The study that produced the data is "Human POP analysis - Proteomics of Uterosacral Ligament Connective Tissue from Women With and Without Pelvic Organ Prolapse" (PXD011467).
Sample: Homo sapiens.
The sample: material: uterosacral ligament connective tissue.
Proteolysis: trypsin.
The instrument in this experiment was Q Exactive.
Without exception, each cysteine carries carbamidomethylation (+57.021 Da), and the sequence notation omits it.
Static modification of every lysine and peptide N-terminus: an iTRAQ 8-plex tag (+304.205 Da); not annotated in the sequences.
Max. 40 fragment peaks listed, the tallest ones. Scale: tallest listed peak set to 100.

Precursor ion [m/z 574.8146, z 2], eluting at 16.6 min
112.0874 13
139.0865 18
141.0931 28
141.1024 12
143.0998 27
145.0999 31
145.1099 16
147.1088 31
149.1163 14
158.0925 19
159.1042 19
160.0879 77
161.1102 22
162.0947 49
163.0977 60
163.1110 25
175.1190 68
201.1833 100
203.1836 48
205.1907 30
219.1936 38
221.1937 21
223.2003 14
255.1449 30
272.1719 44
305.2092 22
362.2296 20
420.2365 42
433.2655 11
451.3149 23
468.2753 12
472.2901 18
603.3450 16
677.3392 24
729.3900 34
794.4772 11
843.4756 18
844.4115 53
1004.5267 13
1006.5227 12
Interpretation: DQELSPR (confidence 95%)
Modifications: only the fixed ones; Molecular formula: C41[13C]7H81N14[15N]O17; Calculated mass: 1147.6140 Da; Explained intensity: 25%; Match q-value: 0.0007; Source protein: NADH dehydrogenase [ubiquinone] 1 beta subcomplex subunit 6 (NDUFB6, O95139); Protein's organism: Homo sapiens; Order taken from the database: Q2-E3, L4-S5
Annotation:
112.0874 13 imm(R-17)
139.0865 18 unknown
141.0931 28 unknown
141.1024 12 unknown
143.0998 27 unknown
145.0999 31 unknown
145.1099 16 unknown
147.1088 31 unknown
149.1163 14 unknown
158.0925 19 y1-17
159.1042 19 unknown
160.0879 77 unknown
161.1102 22 unknown
162.0947 49 unknown
163.0977 60 unknown
163.1110 25 unknown
175.1190 68 y1
201.1833 100 unknown
203.1836 48 unknown
205.1907 30 unknown
219.1936 38 unknown
221.1937 21 unknown
223.2003 14 unknown
255.1449 30 y2-17
272.1719 44 y2
305.2092 22 unknown
362.2296 20 unknown
420.2365 42 b1
433.2655 11 unknown
451.3149 23 unknown
468.2753 12 unknown
472.2901 18 y4
603.3450 16 unknown
677.3392 24 b3
729.3900 34 y6
794.4772 11 unknown
843.4756 18 unknown
844.4115 53 unknown
1004.5267 13 unknown
1006.5227 12 unknown